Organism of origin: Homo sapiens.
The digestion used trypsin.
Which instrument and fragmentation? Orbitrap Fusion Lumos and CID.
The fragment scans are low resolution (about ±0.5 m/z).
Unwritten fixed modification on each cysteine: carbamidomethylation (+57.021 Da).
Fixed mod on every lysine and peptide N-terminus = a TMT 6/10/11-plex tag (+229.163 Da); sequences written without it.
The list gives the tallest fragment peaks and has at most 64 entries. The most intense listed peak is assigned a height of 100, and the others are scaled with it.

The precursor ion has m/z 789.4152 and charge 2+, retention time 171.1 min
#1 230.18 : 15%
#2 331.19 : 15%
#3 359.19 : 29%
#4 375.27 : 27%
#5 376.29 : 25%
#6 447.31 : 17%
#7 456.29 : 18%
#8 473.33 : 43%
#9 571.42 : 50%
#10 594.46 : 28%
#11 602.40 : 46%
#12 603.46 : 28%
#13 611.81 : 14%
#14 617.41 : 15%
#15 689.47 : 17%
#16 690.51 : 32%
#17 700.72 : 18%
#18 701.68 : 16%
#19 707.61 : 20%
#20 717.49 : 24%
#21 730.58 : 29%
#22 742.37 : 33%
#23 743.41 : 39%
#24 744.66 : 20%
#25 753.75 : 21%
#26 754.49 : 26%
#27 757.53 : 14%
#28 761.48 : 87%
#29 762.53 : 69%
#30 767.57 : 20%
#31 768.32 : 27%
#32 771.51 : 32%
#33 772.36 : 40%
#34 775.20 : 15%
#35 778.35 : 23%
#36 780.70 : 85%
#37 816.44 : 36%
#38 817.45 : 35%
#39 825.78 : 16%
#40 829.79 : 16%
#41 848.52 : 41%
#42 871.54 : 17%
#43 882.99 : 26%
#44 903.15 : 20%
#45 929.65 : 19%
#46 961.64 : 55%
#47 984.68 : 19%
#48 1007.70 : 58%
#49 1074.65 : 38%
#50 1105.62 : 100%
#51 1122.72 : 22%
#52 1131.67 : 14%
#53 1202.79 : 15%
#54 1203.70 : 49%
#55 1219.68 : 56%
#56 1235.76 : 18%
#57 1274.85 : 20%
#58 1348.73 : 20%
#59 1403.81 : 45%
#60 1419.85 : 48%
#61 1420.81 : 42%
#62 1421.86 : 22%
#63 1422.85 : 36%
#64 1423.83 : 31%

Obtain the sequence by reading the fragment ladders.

At charge 2+, a precursor m/z of 789.4152 gives a neutral mass of 1576.816 Da.

y ladder, starting at 19.018 for water plus a proton, read from the C-terminus:
y ion 375.27: +356.25 = residues not identified by this step
y ion 617.41: +242.14 = possibly E + L/I, or N + Q
y ion 730.58: +113.17 = L/I
y ion 1105.62: +375.04 = residues not identified by this step
y ion 1219.68: +114.06 = N
Interval from the last y ion to the full peptide (MH+): 358.14 = E with the terminal +229.16

We read the b series from the N-terminus, starting from a proton (1.007):
b1 359.19: +358.18 = E with the terminal +229.16
b2 473.33: +114.14 = N
b4 717.49: +244.16 = possibly D + E, or F + P, or L/I + M, or M(+15.99) + P
b5 848.52: +131.03 = M
b6 961.64: +113.12 = L/I
b7 1074.65: +113.01 = L/I
b8 1203.70: +129.05 = E
b9 1274.85: +71.15 = A
b10 1403.81: +128.96 = E
Subtracting water and the last b ion from MH+: 156.00 = R

That gives EN{244.16}MLLEAER; these steps do not settle the rest. Leu and Ile weigh the same, so both are written L.

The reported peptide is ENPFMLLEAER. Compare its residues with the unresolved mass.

The gap of 244.16 is PF, calculated 244.121.
Total: 1576.812 Da calculated, 1576.816 Da from the precursor.

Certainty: firm, 99%
Fragment assignments:
- 331.19: a1
- 359.19: b1
- 375.27: y3
- 456.29: b2-NH3
- 473.33: b2
- 617.41: y5
- 689.47: a4
- 717.49: b4
- 730.58: y6
- 780.70: precursor-H2O++
- 848.52: b5
- 961.64: b6
- 1074.65: b7
- 1105.62: y9
- 1203.70: b8
- 1219.68: y10
- 1274.85: b9
- 1403.81: b10